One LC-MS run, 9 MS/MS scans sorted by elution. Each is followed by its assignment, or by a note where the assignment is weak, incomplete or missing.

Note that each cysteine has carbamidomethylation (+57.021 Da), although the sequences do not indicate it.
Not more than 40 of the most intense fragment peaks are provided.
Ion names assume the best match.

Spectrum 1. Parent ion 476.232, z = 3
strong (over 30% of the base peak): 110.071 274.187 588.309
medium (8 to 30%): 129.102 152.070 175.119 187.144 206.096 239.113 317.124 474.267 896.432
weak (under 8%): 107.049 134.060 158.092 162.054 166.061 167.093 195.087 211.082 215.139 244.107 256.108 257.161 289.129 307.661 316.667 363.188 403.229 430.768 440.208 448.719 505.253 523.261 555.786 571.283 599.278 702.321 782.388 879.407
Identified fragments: 110.07: imm. H, 158.09: y1-NH3, 167.09: internal GH-CO, 175.12: y1, 187.14: internal TI-CO, 195.09: internal GH, 215.14: internal TI, 257.16: y2-NH3, 274.19: y2, 289.13: a2, 317.12: b2, 363.19: y6++, 403.23: y3, 440.21: y8-NH3++, 448.72: y8++, 474.27: y4, 555.79: y10++, 571.28: y5-NH3, 588.31: y5, 702.32: b6, 782.39: y7, 879.41: y8-NH3, 896.43: y8
Possible sequences:
* YH(ox)TINGHNAEVR, likely

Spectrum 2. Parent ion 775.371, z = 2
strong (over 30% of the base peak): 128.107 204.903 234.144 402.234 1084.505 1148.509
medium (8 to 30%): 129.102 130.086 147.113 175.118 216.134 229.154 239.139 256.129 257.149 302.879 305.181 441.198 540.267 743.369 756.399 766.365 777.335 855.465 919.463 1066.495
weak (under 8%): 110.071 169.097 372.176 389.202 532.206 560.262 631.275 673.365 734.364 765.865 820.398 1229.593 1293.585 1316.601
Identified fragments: 128.11: a1, 129.10: y1-H2O, 130.09: y1-NH3, 147.11: y1, 169.10: internal PA, 216.13: y2-H2O, 229.15: a2, 234.14: y2, 239.14: b2-H2O, 256.13: internal PAS, 257.15: b2, 305.18: y3, 372.18: b3, 402.23: y4, 532.21: b4, 631.28: b5, 673.37: y6, 743.37: precursor-CH4SO++, 756.40: y7-CH4SO, 766.37: precursor-H2O++, 820.40: y7, 855.47: y8-CH4SO, 919.46: y8, 1084.51: b9-CH4SO, 1148.51: b9, 1229.59: y11-CH4SO, 1293.59: y11, 1316.60: b11
Possible sequences:
* (ac)-LTDCVVM(ox)RDPASK, very likely
Share of listed intensity explained: 74%

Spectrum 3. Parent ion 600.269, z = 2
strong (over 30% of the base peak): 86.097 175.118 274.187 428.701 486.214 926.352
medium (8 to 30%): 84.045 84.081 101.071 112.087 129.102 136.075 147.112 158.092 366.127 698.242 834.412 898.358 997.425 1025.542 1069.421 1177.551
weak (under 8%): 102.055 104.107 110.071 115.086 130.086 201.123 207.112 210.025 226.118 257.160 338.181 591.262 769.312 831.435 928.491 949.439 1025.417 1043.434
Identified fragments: 84.05: imm. E-H2O, 86.10: imm. L/I, 102.06: imm. E, 112.09: imm. R-NH3, 158.09: y1-NH3, 175.12: y1, 201.12: a2, 257.16: y2-NH3, 274.19: y2, 366.13: b3, 486.21: y8++, 591.26: precursor-H2O++, 834.41: y7, 898.36: a8, 926.35: b8, 997.43: a9, 1025.42: b9, 1069.42: y9-NH3
Possible sequences:
* LDDCGLTEVR and a sodium ion in place of a proton (+21.982 Da), position not fixed by the fragments, long shot

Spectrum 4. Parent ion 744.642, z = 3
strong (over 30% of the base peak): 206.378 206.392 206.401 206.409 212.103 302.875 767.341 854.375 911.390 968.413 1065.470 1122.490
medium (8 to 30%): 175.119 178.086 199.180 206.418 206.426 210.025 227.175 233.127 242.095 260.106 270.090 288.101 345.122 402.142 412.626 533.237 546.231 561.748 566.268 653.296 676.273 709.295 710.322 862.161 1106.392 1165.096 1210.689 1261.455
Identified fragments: 175.12: y1, 212.10: internal GGP, 260.11: a2, 270.09: b2-H2O, 288.10: b2, 345.12: b3, 402.14: b4, 533.24: y13++, 546.23: internal PYGGGN, 561.75: y14++, 566.27: y6, 653.30: y7, 710.32: y8, 767.34: y9, 854.38: y10, 911.39: y11, 968.41: y12, 1065.47: y13, 1122.49: y14
Possible sequences:
* (ac)-NMGGPYGGGNYGPGGSGGSGGYGGR, very likely
Share of listed intensity explained: 57%

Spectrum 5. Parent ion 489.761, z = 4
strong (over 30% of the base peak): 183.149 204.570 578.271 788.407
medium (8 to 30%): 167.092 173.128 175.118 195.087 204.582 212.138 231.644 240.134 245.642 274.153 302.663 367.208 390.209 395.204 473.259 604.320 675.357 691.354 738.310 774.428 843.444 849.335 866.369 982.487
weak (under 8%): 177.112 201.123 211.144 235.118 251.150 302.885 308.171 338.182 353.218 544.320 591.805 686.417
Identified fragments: 167.09: internal HG-CO, 173.13: internal SL-CO, 175.12: y1, 183.15: internal PI-CO, 195.09: internal HG, 201.12: internal SL, 211.14: internal PI, 212.14: a2, 235.12: internal HP, 240.13: b2, 245.64: b4++, 251.15: internal IH, 274.15: b5++, 302.66: b6++, 308.17: internal IHG, 338.18: b7++, 353.22: b3, 390.21: y4, 395.20: internal SLGH, 578.27: y6, 591.81: y12++, 604.32: b6, 675.36: b7, 691.35: y7, 774.43: b8, 788.41: y8, 843.44: b9-H2O, 982.49: y10
Possible sequences:
* (+26)-VNIHGGAVSLGHPIGMSGAR, very likely
Share of listed intensity explained: 78%

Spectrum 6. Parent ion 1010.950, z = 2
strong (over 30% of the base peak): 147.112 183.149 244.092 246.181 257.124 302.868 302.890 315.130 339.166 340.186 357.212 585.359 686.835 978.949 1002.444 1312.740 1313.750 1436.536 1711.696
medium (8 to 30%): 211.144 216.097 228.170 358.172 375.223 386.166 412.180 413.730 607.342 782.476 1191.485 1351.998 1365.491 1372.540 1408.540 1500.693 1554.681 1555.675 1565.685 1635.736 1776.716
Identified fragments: 147.11: y1, 228.17: y2-H2O, 246.18: y2, 257.12: b3, 315.13: internal ANE, 340.19: internal PIE, 357.21: y3-H2O, 358.17: a4, 375.22: y3, 386.17: b4, 585.36: y5, 978.95: precursor-CH4SO++, 1002.44: precursor-NH3++, 1365.49: b12, 1372.54: b13-CH4SO, 1408.54: a13, 1436.54: b13, 1500.69: y13-CH4SO, 1635.74: y14
Possible sequences:
* AANEAGYFNEEM(ox)APIEVK, carrying a sodium ion in place of a proton (+21.982 Da) at an undetermined site, toss-up

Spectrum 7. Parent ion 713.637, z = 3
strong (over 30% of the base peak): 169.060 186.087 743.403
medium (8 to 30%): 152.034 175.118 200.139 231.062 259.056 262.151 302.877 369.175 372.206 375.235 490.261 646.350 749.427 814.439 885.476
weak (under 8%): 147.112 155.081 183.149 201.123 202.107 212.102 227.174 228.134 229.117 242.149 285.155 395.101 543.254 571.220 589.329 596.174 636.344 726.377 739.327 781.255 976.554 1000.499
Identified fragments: 155.08: internal PG, 169.06: b2-NH3, 175.12: y1, 186.09: b2, 200.14: internal QV-CO, 201.12: internal LS, 228.13: internal QV, 229.12: internal VE, 262.15: y2, 285.16: b3, 369.18: internal PGVD, 372.21: y7++, 375.24: y3, 490.26: y4, 589.33: y5, 646.35: y6, 726.38: y7-NH3, 743.40: y7, 814.44: y8, 885.48: y9, 1000.50: y10
Possible sequences:
* GQVGGDVNVEMDAAPGVDLSR and an iron(III) ion in place of three protons (+52.911 Da), position not fixed by the fragments, very likely

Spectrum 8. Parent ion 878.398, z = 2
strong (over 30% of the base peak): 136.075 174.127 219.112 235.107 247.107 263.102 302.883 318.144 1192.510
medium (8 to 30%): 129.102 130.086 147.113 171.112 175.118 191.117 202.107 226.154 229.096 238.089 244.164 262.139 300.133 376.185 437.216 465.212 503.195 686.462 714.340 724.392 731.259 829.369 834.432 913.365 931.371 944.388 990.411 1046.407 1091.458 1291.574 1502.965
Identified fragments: 129.10: y1-H2O, 130.09: y1-NH3, 147.11: y1, 219.11: a2, 229.10: b2-H2O, 235.11: internal FD-CO, 247.11: b2, 262.14: y2, 263.10: internal FD, 300.13: b3-H2O, 318.14: b3, 437.22: a4, 465.21: b4, 714.34: y6, 829.37: y7, 944.39: y8, 1091.46: y9, 1192.51: y10, 1291.57: y11
Possible sequences:
* (ac)-GFAFVTFDDHDTVDK, likely

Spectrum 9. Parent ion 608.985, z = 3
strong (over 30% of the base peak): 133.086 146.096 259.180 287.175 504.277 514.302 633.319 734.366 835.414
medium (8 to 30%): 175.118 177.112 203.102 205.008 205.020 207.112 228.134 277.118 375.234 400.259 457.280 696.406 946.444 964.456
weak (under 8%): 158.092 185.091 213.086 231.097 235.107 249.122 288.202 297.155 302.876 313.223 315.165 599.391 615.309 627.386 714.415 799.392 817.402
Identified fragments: 158.09: y1-NH3, 175.12: y1, 185.09: internal TT-H2O, 203.10: internal TT, 207.11: internal SF-CO, 213.09: internal ET-H2O, 228.13: internal IGG, 231.10: internal ET, 235.11: internal SF, 249.12: internal FE-CO, 259.18: a2, 277.12: internal FE, 287.18: b2, 288.20: y2, 315.17: internal GGLS, 375.23: y3, 400.26: b3, 457.28: b4, 504.28: y4, 514.30: b5, 599.39: a6, 615.31: y5-H2O, 627.39: b6, 633.32: y5, 696.41: b7-H2O, 714.42: b7, 734.37: y6, 817.40: y7-H2O, 835.41: y7, 946.44: y8-H2O, 964.46: y8
Possible sequences:
* (+26)-LFIGGLSFETTEESLR, very likely
Share of listed intensity explained: 82%

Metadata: The sample derives from Mus musculus. Sample conditions: genotype: wild type; treatment: IgG control pull-down. The protein sample was treated with trypsin for digestion. Fragmentation by HCD; spectra measured on Q Exactive.